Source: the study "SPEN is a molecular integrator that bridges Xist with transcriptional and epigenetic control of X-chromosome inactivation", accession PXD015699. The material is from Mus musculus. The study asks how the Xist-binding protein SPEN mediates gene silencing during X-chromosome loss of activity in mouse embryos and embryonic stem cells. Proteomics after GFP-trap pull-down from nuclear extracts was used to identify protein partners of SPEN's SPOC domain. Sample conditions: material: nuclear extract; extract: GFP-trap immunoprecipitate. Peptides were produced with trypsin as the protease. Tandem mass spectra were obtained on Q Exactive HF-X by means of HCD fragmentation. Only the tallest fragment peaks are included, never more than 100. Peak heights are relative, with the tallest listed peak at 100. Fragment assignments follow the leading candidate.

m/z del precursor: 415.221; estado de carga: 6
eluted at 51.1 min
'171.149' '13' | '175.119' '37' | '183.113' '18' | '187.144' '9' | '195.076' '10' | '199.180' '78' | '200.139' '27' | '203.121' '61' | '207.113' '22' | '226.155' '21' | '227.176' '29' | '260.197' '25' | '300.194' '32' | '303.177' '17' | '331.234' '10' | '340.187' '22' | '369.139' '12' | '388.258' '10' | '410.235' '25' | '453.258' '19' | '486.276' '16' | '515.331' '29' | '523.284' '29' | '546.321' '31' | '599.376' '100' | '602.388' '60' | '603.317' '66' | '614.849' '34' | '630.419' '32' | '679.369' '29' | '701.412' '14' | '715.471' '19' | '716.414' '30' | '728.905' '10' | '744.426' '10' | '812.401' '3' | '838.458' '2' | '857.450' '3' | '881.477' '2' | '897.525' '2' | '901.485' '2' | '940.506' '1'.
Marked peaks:
| m/z | ion |
|---|---|
| 175.119 | y1+ +R |
| 303.177 | y2+ +Q |
| 546.321 | y8++ |
| 614.849 | y9++ +H |
| 410.235 | y9+++ |
| 679.369 | y10++ +E |
| 728.905 | y11++ +V |
| 486.276 | y11+++ |
| 857.450 | y13++ +EQ |
| 226.155 | b2+ +KP |
Candidates:
1. KPGQSFQEQVEHYRDKLLQR 90%
Theoretical neutral mass: 2485.2826 Da
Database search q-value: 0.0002
From protein: U2 snRNP-associated SURP motif-containing protein (U2surp, Q6NV83)
Species: Mus musculus